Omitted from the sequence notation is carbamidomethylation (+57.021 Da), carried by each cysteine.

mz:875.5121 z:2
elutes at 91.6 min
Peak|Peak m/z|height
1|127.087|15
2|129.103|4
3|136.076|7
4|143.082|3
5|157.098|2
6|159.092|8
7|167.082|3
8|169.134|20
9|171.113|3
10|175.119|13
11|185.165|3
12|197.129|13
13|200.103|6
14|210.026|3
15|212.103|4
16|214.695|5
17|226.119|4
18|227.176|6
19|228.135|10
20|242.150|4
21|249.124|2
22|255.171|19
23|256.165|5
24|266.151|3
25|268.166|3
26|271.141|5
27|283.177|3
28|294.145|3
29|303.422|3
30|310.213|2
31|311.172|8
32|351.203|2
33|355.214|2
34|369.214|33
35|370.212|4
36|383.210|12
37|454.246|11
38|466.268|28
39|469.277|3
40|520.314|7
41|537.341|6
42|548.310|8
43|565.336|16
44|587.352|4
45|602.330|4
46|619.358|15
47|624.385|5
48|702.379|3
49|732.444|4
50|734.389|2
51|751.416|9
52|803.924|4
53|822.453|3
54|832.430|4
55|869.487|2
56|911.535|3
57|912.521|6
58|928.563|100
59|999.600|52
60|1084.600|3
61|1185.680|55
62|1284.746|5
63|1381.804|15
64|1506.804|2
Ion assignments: y1 175.119; y5 619.358; y6 732.444; y8 928.563; y9 999.600; y10 1185.680; y11 1284.746; y12 1381.804; b2 255.171; b3 369.214; b4 466.268; b5 565.336; b6 751.416; b7 822.453; y5-NH3 602.330; y8-NH3 911.535; b3-H2O 351.203; b5-NH3 548.310; b6-NH3 734.389; a2 227.176; a5 537.341; internal-PV-CO 169.134; internal-PV 197.129; internal-NP 212.103; internal-IN 228.135; internal-FT 249.124; internal-APV 268.166; internal-PVL 310.213; internal-NPV 311.172; internal-PVW 383.210; internal-PVWA 454.246; W immonium 159.092
Best match: [Formyl]-LINPVWAPVLPVFTR (prob. 0.80)
Measured neutral mass: 1749.010 Da

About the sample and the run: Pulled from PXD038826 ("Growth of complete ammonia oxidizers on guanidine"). The sample was taken from Candidatus Nitrospira inopinata. Proteolysis: trypsin. Which instrument and fragmentation? Q Exactive HF and HCD.